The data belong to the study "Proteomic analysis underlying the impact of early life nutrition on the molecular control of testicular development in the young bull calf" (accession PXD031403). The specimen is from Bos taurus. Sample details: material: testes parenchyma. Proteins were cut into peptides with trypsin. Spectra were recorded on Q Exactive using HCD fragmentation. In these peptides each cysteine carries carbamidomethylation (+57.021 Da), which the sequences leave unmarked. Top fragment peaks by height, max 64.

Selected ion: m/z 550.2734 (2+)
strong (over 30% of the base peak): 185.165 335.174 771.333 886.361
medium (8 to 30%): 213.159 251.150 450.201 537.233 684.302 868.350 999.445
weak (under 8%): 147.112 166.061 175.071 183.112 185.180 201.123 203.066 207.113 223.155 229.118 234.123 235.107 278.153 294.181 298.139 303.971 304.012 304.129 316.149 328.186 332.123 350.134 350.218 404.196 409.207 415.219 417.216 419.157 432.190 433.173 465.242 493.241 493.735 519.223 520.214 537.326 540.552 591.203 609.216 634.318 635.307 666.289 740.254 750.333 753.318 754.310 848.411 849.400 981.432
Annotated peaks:
147.112 → y1
294.181 → y2
409.207 → y3
635.307 → y5
750.333 → y6
849.400 → y7
493.735 → y8^2
251.150 → b2
350.218 → b3
465.242 → b4
223.155 → a2
Peptide call: LHVDPEN[+0.9840]FK (confidence 90%)
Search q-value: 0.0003 | Source protein: Hemoglobin subunit beta (HBB, P02070) | Measured neutral mass: 1098.532 Da